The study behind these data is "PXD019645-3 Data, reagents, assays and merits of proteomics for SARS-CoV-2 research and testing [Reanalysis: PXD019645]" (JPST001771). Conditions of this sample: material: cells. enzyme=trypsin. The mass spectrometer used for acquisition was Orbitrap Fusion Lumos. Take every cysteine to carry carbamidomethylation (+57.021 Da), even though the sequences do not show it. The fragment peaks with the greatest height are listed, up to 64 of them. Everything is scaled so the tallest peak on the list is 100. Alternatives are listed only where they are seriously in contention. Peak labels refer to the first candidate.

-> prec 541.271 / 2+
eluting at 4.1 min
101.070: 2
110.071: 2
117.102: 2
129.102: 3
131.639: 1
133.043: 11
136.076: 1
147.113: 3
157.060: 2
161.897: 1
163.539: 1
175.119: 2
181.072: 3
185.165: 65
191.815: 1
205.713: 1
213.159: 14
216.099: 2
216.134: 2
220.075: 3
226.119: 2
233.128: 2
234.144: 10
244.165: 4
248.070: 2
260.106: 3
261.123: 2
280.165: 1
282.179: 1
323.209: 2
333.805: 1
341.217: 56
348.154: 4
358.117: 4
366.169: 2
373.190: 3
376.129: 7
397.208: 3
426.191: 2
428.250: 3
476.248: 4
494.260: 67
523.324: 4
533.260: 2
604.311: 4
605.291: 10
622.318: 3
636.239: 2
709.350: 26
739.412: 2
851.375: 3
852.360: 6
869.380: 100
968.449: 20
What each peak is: {"y(1) +K": 147.113, "y(2) +S": 234.144, "y(3) +Y": 397.208, "y(4) +P": 494.260, "y(5) +Q": 622.318, "y(6) +S": 709.350, "y(7) +C": 869.380, "y(8) +V": 968.449, "b(2) +IV": 213.159, "b(3) +C": 373.190, "y(1)-H2O": 129.102, "y(2)-H2O": 216.134, "y(4)-H2O": 476.248, "y(5)-H2O": 604.311, "y(5)-NH3": 605.291, "y(7)-H2O": 851.375, "y(7)-NH3": 852.360, "y(7)-H2O++": 426.191, "a(2)": 185.165, "SQ internal": 216.099, "CS-CO internal": 220.075, "QP internal": 226.119, "PY-CO internal": 233.128, "CS internal": 248.070, "VC internal": 260.106, "PY internal": 261.123, "PYS internal": 348.154, "CSQ-H2O internal": 358.117, "CSQ internal": 376.129, "immonium Q": 101.070, "immonium C(cam)": 133.043, "immonium Y": 136.076}
What it could be:
1) IVCSQPYSK 0.99
Explained intensity: 80% | Cleavages seen: 8 of 8 | Order taken from the database: none